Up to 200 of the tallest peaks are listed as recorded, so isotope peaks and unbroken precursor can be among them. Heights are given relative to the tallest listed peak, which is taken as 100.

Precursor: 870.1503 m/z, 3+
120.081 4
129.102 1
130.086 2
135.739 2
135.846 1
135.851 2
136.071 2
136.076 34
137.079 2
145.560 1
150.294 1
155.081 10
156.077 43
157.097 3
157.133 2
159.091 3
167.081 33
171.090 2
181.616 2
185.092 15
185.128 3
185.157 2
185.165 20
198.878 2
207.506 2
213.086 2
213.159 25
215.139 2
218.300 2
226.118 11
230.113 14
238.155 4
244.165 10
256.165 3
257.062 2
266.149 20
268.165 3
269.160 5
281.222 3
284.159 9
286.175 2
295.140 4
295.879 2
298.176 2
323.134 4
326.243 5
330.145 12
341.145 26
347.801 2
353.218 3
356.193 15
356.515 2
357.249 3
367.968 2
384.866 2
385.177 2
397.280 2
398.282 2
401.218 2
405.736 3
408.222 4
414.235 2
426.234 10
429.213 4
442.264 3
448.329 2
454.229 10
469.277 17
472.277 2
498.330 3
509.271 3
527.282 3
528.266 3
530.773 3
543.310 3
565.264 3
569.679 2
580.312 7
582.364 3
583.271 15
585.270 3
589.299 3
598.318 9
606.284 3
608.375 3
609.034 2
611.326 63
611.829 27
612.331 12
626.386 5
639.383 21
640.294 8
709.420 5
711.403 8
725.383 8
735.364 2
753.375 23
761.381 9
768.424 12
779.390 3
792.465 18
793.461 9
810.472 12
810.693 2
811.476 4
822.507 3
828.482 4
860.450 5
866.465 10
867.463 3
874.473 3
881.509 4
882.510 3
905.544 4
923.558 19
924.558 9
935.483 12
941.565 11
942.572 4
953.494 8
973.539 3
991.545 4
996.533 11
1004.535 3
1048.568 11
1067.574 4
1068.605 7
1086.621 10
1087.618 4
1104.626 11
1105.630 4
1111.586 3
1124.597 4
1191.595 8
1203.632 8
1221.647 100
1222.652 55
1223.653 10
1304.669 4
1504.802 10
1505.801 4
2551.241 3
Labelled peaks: imm. Y = 136.076; imm. Y isotope = 137.079; int(PG) = 155.081; y1 = 156.077; int(PS-CO) = 157.097; int(IA-CO) = 157.133; int(PS-H2O) = 167.081; int(PS) = 185.092; int(IA) = 185.128; a2 = 185.165; b2 = 213.159; int(TL) = 215.139; int(PGA) = 226.118; int(ATG) = 230.113; int(PSV-H2O) = 266.149; int(IAT-H2O) = 268.165; y2 = 269.160; int(PSV) = 284.159; int(IAT) = 286.175; b3 = 326.243; int(PGAD) = 341.145; y3 = 356.193; b4 = 397.280; int(PGADL) = 454.229; y4 = 469.277; b5 = 498.330; int(PSVPGA) = 509.271; y5 = 582.364; int(PGADLE) = 583.271; b7-H2O = 608.375; y12++ = 611.326; y12++ isotope = 611.829; y12++ 2nd isotope = 612.331; b7 = 626.386; y6 = 639.383; b8-H2O = 709.420; y7 = 768.424; b9-H2O = 810.472; b9-H2O isotope = 811.476; b9 = 828.482; y8 = 881.509; y8 isotope = 882.510; b10-H2O = 923.558; b10-H2O isotope = 924.558; b10 = 941.565; b10 isotope = 942.572; y9 = 996.533; y10 = 1067.574; b11-H2O = 1086.621; b11-H2O isotope = 1087.618; b11 = 1104.626; b11 isotope = 1105.630; y11 = 1124.597; y12-H2O = 1203.632; y12 = 1221.647; y12 isotope = 1222.652; y12 2nd isotope = 1223.653; y15 = 1504.802; y15 isotope = 1505.801
ID: LVIATGATTLYPSVPGADLEGILSLH
Probability correct: 0.99
Monoisotopic mass: 2607.4160 Da; Error: +5.0 ppm; Backbone bonds with an ion: 20 of 25; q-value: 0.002; Protein's organism: Candidatus Thiodictyon; Measured neutral mass: 2607.429 Da; Peptide ends: one end was not made by the enzyme; Order not fixed by the main ion series: L1-V2, G6-A7, P12-V14

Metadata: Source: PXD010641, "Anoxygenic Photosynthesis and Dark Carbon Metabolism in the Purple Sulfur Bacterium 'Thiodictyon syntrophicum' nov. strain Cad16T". The sample was sourced from Candidatus Thiodictyon syntrophicum str. Cad16. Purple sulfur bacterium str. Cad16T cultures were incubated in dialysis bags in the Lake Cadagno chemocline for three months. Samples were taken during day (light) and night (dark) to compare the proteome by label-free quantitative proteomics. Sample conditions: strain: Cad16T; genome: GCA_002813775.1; material: cells from in situ dialysis bag culture; medium: autotrophic Pfennig's medium II; setting: Lake Cadagno chemocline, in situ. enzyme=trypsin. Measured on Q Exactive (HCD).